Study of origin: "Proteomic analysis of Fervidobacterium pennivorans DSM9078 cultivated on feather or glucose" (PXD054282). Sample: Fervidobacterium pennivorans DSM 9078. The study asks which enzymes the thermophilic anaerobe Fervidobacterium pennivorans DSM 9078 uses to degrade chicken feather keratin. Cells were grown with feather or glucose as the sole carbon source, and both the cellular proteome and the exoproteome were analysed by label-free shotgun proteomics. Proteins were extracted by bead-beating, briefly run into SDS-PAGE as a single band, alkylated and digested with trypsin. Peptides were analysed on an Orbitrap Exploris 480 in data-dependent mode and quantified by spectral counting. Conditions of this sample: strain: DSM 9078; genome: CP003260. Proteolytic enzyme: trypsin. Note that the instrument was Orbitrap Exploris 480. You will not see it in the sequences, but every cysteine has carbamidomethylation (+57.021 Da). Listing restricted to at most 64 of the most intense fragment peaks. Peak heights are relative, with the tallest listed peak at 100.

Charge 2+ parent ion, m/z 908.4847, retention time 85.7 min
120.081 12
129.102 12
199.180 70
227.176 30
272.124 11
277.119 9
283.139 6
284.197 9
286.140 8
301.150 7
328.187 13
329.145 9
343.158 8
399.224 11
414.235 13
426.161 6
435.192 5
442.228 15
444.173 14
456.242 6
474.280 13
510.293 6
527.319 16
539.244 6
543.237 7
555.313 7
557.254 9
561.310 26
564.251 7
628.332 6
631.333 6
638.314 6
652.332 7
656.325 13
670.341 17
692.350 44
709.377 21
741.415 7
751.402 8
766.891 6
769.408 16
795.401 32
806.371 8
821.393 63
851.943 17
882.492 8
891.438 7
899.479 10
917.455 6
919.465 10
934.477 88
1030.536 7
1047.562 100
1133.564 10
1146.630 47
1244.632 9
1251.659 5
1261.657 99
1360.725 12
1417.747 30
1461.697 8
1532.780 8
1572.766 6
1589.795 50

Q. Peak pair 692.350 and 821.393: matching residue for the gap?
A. The gap is 129.043, which matches glutamate (E), residue mass 129.043.

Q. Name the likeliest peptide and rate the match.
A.
* LLGDGVDVLLEMSGNRK (confidence 0.99)

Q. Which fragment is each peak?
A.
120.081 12 none
129.102 12 y(1)-H2O
199.180 70 a(2)
227.176 30 b(2)
272.124 11 internal DGV
277.119 9 none
283.139 6 none
284.197 9 b(3)
286.140 8 internal LGD
301.150 7 none
328.187 13 internal DVL
329.145 9 internal GDGV
343.158 8 none
399.224 11 b(4)
414.235 13 none
426.161 6 none
435.192 5 none
442.228 15 none
444.173 14 none
456.242 6 b(5)
474.280 13 y(4)
510.293 6 none
527.319 16 a(6)
539.244 6 none
543.237 7 none
555.313 7 b(6)
557.254 9 none
561.310 26 y(5)
564.251 7 none
628.332 6 none
631.333 6 y(11)^2+
638.314 6 none
652.332 7 b(7)-H2O
656.325 13 none
670.341 17 b(7)
692.350 44 y(6)
709.377 21 y(13)^2+
741.415 7 a(8)
751.402 8 b(8)-H2O
766.891 6 y(14)^2+
769.408 16 b(8)
795.401 32 y(15)^2+
806.371 8 none
821.393 63 y(7)
851.943 17 y(16)^2+
882.492 8 b(9)
891.438 7 none
899.479 10 p-H2O^2+
917.455 6 y(8)-NH3
919.465 10 none
934.477 88 y(8)
1030.536 7 y(9)-NH3
1047.562 100 y(9)
1133.564 10 none
1146.630 47 y(10)
1244.632 9 y(11)-NH3
1251.659 5 none
1261.657 99 y(11)
1360.725 12 y(12)
1417.747 30 y(13)
1461.697 8 none
1532.780 8 y(14)
1572.766 6 y(15)-NH3
1589.795 50 y(15)